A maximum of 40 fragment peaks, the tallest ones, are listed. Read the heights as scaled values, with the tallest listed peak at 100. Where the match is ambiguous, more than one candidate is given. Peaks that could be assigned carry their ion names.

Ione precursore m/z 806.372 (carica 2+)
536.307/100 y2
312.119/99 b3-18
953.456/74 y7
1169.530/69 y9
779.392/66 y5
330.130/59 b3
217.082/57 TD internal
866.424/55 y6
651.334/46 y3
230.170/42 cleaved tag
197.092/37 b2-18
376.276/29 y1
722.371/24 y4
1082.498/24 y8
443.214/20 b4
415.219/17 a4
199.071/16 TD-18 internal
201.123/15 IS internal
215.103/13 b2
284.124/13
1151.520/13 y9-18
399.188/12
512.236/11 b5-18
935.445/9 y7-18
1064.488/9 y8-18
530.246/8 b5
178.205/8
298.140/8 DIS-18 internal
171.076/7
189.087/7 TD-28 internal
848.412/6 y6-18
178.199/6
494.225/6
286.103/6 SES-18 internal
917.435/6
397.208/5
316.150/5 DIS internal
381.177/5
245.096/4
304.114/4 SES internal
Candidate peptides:
1. (ac)-ATDISESSGADC(cam)K(tmt): firm, 99%
PTMs: acetylation on the N-terminus, carbamidomethylation on C12 and a TMT 6/10/11-plex tag on K13; Elemental formula: C61[13C]4H107N16[15N]O28S; Backbone bonds with an ion: 11 of 12; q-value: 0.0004; Protein match: Density-regulated protein (Denr, Q9CQJ6); Protein positions: 2-14; Order not fixed by the main ion series: A1-T2

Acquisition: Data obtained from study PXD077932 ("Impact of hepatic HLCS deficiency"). In terms of species, the sample is from Mus musculus. Sample conditions: run type: fraction series; material: liver; genotype: Hlcs floxed; time: 24 h fasted; tmt mix: eGFP-injected control and iCre-injected Hlcs liver knockout; fraction: 20. The digestion used trypsin. How were the spectra acquired? On Orbitrap Fusion Lumos, using HCD.